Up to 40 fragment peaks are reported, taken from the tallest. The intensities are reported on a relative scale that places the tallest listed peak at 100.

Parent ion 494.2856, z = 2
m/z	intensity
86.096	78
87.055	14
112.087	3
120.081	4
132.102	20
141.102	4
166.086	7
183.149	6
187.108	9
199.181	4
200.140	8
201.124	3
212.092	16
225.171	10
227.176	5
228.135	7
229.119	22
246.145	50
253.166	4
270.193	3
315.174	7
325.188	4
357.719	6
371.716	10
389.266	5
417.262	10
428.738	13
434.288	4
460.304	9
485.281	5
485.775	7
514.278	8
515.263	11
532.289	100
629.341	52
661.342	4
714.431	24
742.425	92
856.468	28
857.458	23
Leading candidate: RLFDPINL
Chance of being right: 99%
Modifications: none | Calculated monoisotopic mass: 986.5549 Da | Mass error: +1.8 ppm | Taxon: Homo sapiens | Measured neutral mass: 986.557 Da | Residues the ladder does not order: R1-L2
Fragment ions:
* 86.096 = immonium L/I
* 87.055 = immonium N
* 112.087 = immonium R-17
* 120.081 = immonium F
* 132.102 = y1
* 228.135 = y2-18
* 229.119 = y2-17
* 246.145 = y2
* 253.166 = b2-17
* 270.193 = b2
* 315.174 = b5^2
* 325.188 = int PIN
* 371.716 = b6^2
* 389.266 = a3
* 417.262 = b3
* 428.738 = b7^2
* 485.281 = prec-18^2
* 485.775 = prec-17^2
* 514.278 = b4-18
* 515.263 = b4-17
* 532.289 = b4
* 629.341 = b5
* 714.431 = a6
* 742.425 = b6
* 856.468 = b7

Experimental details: Sample species: Homo sapiens. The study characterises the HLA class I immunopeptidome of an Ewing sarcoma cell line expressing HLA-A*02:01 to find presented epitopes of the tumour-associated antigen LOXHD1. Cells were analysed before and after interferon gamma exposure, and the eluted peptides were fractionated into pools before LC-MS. Recorded for this sample: run type: fraction series; strain: SK-N-MC expressing HLA-A*02:01; material: cells; health: Ewing sarcoma; treatment: interferon gamma; dose: 100 IU/mL; time: 24 h; extract: HLA class I peptides (bb7.2 immunoprecipitation); fraction: 1. Take into account that no protease digestion was applied to these peptides. Spectra were recorded on Orbitrap Fusion using HCD fragmentation.